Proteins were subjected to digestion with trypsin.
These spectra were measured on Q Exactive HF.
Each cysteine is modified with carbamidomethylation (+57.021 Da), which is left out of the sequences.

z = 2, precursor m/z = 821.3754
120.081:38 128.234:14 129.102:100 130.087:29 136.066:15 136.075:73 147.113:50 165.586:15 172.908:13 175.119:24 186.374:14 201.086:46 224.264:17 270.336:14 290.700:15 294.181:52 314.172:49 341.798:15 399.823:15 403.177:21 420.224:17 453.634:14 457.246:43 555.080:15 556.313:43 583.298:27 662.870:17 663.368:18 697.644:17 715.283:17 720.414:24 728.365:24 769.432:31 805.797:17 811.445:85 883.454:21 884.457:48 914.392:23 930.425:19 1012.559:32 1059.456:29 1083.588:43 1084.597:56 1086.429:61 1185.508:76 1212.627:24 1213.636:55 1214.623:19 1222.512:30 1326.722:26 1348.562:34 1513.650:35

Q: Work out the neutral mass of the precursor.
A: Applying (m/z − 1.00728) × 2 yields 1640.736 Da.

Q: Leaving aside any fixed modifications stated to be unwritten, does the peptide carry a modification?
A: No, none.

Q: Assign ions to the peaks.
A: 120.081 (imm F), 129.102 (y1-H2O), 130.087 (y1-NH3), 136.075 (imm Y), 147.113 (y1), 294.181 (y2), 420.224 (b4), 457.246 (y3), 556.313 (y4), 583.298 (b5), 728.365 (y6), 914.392 (b8), 930.425 (y8), 1059.456 (y9), 1086.429 (b10), 1185.508 (b11), 1222.512 (y10), 1348.562 (b12), 1513.650 (y13)

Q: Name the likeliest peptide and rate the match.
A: KGYAYESDGDVYFK
Reliability: 0.99

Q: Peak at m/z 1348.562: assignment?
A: m/z 1348.562 is due to b12, that is, the first 12 residues (KGYAYESDGDVY), charge 1+.

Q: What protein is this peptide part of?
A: Cysteine--tRNA ligase (cysS, A0ABM5M3E5), residues 132 to 145.

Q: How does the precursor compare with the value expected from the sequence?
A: The mass error is +0.2 ppm, as the calculated m/z is 821.3752.